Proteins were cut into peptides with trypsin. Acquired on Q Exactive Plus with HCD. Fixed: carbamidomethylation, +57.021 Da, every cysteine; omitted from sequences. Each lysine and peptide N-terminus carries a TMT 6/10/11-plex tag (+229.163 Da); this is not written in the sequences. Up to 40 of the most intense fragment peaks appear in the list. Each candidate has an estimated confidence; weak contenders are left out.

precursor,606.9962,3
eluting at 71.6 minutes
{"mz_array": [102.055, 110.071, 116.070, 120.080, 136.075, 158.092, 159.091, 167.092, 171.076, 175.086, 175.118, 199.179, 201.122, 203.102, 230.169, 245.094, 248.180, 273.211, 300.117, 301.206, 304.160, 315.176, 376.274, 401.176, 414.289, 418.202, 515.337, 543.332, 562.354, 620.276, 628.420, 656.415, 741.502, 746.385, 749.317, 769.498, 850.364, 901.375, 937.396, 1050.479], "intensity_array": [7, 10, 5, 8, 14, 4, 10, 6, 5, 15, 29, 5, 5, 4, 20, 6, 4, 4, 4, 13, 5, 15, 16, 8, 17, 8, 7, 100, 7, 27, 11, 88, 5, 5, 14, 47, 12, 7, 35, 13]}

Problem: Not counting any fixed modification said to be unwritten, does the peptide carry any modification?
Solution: Yes. The peptide carries the following: oxidation on W10.

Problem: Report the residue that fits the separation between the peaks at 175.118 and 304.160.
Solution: The two peaks differ by 129.042; this matches glutamate (E), residue mass 129.043.

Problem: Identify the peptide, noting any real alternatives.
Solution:
1) AIEILISTEW[Oxidation]NER (confidence 90%)

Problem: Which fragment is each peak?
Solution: {"175.118": "y1", "304.160": "y2", "418.202": "y3", "620.276": "y4", "749.317": "y5", "850.364": "y6", "937.396": "y7", "1050.479": "y8", "301.206": "b1", "414.289": "b2", "543.332": "b3", "656.415": "b4", "769.498": "b5", "158.092": "y1-NH3", "401.176": "y3-NH3", "273.211": "a1", "515.337": "a3", "628.420": "a4", "741.502": "a5", "201.122": "int. IS", "102.055": "imm(E)", "159.091": "imm(W)", "230.169": "whole tag"}

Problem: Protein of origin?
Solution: Phosphatidylinositol 3-kinase regulatory subunit alpha (Pik3r1, P26450), residues 289 to 301.

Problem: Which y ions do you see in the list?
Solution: y1, y2, y3, y4, y5, y6, y7 and y8.